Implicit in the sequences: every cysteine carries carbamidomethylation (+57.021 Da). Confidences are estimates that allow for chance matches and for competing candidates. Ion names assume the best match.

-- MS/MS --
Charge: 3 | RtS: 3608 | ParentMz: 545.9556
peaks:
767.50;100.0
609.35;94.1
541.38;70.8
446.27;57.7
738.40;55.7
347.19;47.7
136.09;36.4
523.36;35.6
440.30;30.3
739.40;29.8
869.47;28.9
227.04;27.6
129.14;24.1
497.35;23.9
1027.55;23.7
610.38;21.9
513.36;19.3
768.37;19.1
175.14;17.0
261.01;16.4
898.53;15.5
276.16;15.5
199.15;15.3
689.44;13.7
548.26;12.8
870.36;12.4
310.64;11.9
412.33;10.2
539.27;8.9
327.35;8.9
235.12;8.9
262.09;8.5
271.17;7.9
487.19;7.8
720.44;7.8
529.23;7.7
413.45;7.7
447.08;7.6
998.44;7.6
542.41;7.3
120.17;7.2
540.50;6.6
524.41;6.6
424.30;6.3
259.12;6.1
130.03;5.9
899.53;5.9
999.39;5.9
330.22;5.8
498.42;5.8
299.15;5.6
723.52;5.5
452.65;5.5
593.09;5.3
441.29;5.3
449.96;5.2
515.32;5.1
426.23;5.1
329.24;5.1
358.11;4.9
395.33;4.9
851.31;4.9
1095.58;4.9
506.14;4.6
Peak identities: y1 = 175.14, y2 = 276.16, y3 = 347.19, y4 = 446.27, y5 = 609.35, y6 = 738.40, y7 = 869.47, y8 = 998.44, y9 = 1095.58, y9++ = 548.26, b3 = 327.35, b4 = 440.30, b5 = 541.38, b5++ = 271.17, b7 = 767.50, b8 = 898.53, b8++ = 449.96, b9 = 1027.55, y2-NH3 = 259.12, y3-H2O = 329.24, y3-NH3 = 330.22, y6-H2O = 720.44, y7-H2O++ = 426.23, b5-H2O = 523.36, a1 = 129.14, a3 = 299.15, a4 = 412.33, a5 = 513.36, imm. Y = 136.09, b4 iso1 = 441.29, y4 iso1 = 447.08, b5 iso1 = 542.41, y5 iso1 = 610.38, y6 iso1 = 739.40, b7 iso1 = 768.37, y7 iso1 = 870.36, b8 iso1 = 899.53, y8 iso1 = 999.39
Matches:
1. RGIITPEMEYVATR, 0.99
PTMs: none; Theoretical neutral mass: 1634.8450 Da; Error: -0.0 ppm; Matched intensity: 79%; Cleavages seen: 11 of 13; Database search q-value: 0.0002; From protein: Phosphomethylpyrimidine synthase (thiC, A0A147IX51); Position in protein: 134-147; Stretches of unproven order: R1-I3

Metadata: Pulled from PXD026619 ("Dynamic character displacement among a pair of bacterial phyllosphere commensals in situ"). Species in the dataset: Rhizobium sp. Leaf68 and Sphingomonas sp. Leaf257. The protein sample was treated with trypsin for digestion. Spectra from Orbitrap Fusion, fragmentation method HCD. Fragment tolerance: 0.5 m/z.